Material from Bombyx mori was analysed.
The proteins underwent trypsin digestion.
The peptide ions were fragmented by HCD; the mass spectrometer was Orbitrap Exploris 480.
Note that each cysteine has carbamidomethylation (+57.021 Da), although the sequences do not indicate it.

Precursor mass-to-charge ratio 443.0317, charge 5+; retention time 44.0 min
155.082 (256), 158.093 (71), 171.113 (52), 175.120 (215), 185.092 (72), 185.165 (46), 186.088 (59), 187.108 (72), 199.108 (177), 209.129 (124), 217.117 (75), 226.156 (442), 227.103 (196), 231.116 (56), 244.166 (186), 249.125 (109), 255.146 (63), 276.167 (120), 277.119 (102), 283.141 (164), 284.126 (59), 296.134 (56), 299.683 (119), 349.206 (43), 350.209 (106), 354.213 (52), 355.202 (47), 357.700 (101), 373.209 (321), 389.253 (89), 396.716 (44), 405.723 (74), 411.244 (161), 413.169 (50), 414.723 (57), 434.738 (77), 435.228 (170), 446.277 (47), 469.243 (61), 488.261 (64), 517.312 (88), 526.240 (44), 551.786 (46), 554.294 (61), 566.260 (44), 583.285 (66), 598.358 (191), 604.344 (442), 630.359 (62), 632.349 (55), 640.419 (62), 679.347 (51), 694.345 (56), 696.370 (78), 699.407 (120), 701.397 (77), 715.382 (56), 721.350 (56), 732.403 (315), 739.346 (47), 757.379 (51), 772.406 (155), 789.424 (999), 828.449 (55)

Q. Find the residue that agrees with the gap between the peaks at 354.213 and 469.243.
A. A difference of 115.030 is observed; it matches aspartate (D), residue mass 115.027.

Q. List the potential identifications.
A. KPQDNLKPEGEFETPKPEK (near certain)

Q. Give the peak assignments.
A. [(226.156, "b2"), (373.209, "y3"), (598.358, "y5"), (283.141, "b5-H2O++"), (209.129, "b2-NH3"), (699.407, "y6"), (299.683, "y5++"), (350.209, "y6++"), (696.370, "b6"), (405.723, "y7-H2O++"), (187.108, "y3++"), (583.285, "b5"), (488.261, "y8++"), (469.243, "b4"), (554.294, "b10++"), (284.126, "int(PEG)"), (414.723, "y7++"), (694.345, "y12++"), (828.449, "y7"), (354.213, "b3"), (679.347, "b6-NH3"), (413.169, "int(PEGE)"), (355.202, "y3-H2O"), (566.260, "b5-NH3")]